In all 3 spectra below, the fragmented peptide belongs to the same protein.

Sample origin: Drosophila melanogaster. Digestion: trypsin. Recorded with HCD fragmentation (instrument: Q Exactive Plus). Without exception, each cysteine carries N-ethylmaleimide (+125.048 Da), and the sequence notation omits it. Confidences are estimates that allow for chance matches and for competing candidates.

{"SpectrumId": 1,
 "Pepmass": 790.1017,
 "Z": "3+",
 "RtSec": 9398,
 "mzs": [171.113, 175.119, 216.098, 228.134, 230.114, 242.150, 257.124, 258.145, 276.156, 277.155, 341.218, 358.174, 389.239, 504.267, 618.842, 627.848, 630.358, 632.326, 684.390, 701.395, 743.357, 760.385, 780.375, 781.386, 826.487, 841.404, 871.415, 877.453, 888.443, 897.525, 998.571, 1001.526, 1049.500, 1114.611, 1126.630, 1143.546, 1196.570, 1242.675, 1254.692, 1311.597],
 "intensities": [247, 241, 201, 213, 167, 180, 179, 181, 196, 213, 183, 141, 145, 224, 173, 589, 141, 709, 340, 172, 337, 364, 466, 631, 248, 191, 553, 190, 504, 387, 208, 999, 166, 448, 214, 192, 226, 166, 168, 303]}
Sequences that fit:
1. AVGLKPM(ox)LATQQLLQQGADIEK [99%]
Annotation:
ion	m/z
b2	171.113
b3	228.134
int(TQ)	230.114
int(QL)	242.150
int(QQ)	257.124
y2-H2O	258.145
y2	276.156
b4	341.218
int(TQQ)	358.174
y3	389.239
y4	504.267
b12-H2O²⁺	618.842
b12²⁺	627.848
y6	632.326
b13²⁺	684.390
y7-NH3	743.357
y7	760.385
b8	826.487
y8-NH3	871.415
y8	888.443
b9	897.525
b10	998.571
y9	1001.526
y10	1114.611
b11	1126.630
y11	1242.675
b12	1254.692

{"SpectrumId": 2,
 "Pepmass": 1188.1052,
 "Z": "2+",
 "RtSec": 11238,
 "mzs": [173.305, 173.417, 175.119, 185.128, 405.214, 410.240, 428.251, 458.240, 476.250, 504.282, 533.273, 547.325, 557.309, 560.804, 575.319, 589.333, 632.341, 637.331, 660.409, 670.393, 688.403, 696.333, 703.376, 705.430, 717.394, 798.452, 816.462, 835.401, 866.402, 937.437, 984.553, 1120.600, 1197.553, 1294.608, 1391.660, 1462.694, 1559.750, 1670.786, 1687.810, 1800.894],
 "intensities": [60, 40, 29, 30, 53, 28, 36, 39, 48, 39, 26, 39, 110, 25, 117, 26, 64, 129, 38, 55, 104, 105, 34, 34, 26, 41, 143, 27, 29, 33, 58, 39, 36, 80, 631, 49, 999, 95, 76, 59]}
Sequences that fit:
1. AIVGSFLQPAPPPYANDGEYIR [99%]
Annotation:
ion	m/z
y1	175.119
b2	185.128
int(GSFL)	405.214
b5-H2O	410.240
b5	428.251
int(SFLQ)	476.250
a6	547.325
b6-H2O	557.309
b6	575.319
y5	637.331
a7	660.409
b7-H2O	670.393
b7	688.403
y12²⁺	696.333
b8-H2O	798.452
b8	816.462
y15-H2O²⁺	835.401
y7	866.402
y8	937.437
b10	984.553
y10	1197.553
y11	1294.608
y12	1391.660
y13	1462.694
y14	1559.750
y15-NH3	1670.786
y15	1687.810
y16	1800.894

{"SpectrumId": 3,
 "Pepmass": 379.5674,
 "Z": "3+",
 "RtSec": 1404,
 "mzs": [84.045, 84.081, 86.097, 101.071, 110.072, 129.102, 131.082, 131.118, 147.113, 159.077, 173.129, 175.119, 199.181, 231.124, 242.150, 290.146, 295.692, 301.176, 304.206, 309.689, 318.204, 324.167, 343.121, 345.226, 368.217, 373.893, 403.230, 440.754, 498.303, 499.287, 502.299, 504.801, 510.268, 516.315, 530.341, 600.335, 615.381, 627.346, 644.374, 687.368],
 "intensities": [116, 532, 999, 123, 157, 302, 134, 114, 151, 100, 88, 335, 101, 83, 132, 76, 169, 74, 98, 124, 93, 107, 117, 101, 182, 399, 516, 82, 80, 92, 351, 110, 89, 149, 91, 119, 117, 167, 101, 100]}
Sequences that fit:
1. KKHQLVLDR [99%]
Annotation:
ion	m/z
immonium Q-NH3	84.045
immonium K-NH3	84.081
immonium L/I	86.097
immonium Q	101.071
immonium H	110.072
b2²⁺	129.102
y1	175.119
int(QL)	242.150
y2	290.146
b5-NH3²⁺	309.689
b5²⁺	318.204
prec-NH3³⁺	373.893
y3	403.230
y7²⁺	440.754
y4	502.299
y8²⁺	504.801
y5	615.381

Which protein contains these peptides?
Toutatis, isoform E (tou, A8DYA3).